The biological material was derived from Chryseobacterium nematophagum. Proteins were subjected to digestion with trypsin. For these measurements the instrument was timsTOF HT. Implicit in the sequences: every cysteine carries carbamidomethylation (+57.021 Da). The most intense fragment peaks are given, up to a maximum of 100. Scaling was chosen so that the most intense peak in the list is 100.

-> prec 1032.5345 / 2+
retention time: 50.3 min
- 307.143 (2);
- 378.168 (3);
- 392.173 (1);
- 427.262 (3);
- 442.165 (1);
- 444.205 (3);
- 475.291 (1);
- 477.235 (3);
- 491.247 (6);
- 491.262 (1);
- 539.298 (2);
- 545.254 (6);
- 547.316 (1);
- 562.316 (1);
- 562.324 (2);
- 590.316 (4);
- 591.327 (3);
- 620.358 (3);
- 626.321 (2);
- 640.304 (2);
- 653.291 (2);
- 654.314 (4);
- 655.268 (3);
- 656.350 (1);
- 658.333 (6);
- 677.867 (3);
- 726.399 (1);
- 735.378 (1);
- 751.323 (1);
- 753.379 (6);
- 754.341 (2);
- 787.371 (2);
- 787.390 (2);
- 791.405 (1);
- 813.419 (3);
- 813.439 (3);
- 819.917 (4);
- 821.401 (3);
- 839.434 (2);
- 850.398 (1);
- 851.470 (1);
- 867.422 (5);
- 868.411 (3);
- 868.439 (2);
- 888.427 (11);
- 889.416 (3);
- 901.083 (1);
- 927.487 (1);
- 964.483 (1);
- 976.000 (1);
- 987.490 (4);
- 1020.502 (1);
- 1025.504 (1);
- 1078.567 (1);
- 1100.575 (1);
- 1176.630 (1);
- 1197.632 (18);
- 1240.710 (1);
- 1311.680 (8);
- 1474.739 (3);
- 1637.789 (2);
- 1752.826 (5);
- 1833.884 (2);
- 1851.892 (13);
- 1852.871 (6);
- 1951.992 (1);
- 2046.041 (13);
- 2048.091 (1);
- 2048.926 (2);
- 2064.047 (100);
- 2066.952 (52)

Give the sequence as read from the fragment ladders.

The 2+ precursor ion, m/z 1032.5345, has neutral mass 2063.054 Da.

Take water plus a proton (19.018) as the start and read the y series from the C-terminus:
y2 307.143: +288.125 = a gap consistent with C(+57.02) + K
y3 444.205: +137.062 = H
y4 545.254: +101.049 = T
y5 658.333: +113.079 = L/I
y6 787.371: +129.038 = E
y7 888.427: +101.056 = T
y8 987.490: +99.063 = V
y9 1100.575: +113.085 = L/I
y10 1197.632: +97.057 = P
y11 1311.680: +114.048 = N
y12 1474.739: +163.059 = Y
y13 1637.789: +163.050 = Y
y14 1752.826: +115.037 = D
y15 1851.892: +99.066 = V
Whole peptide (MH+) minus the last y ion: 212.17 = a gap consistent with L/I + V

b fragments, read from the N-terminus, starting with one proton (1.007):
b ion 427.262: +426.255 = residues left unassigned
b ion 590.316: +163.054 = Y
b ion 753.379: +163.063 = Y
b ion 867.422: +114.043 = N
b ion 964.483: +97.061 = P
b ion 1176.630: +212.147 = a gap consistent with L/I + V

These steps get as far as {212.17}VDYYNPLVTELTH{288.125}, leaving the gaps open. Any L could be I.

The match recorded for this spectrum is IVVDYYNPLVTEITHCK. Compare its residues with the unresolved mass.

IV accounts for the 212.17 gap (calc. 212.152).
C(cam)K accounts for the 288.125 gap (calc. 288.126).
Calculated mass 2063.040 Da; observed 2063.054 Da.

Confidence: high, 99%
Labelled peaks:
* 307.143 = y2
* 378.168 = internal VDY
* 427.262 = b4
* 444.205 = y3
* 477.235 = internal VVDY
* 545.254 = y4
* 562.324 = a5
* 590.316 = b5
* 656.350 = y11^2
* 658.333 = y5
* 735.378 = b6-H2O
* 753.379 = b6
* 787.371 = y6
* 839.434 = a7
* 850.398 = b7-NH3
* 867.422 = b7
* 868.411 = y14-NH3^2
* 888.427 = y7
* 964.483 = b8
* 976.000 = y16^2
* 987.490 = y8
* 1100.575 = y9
* 1176.630 = b10
* 1197.632 = y10
* 1311.680 = y11
* 1474.739 = y12
* 1637.789 = y13
* 1752.826 = y14
* 1833.884 = y15-H2O
* 1851.892 = y15
* 2064.047 = precursor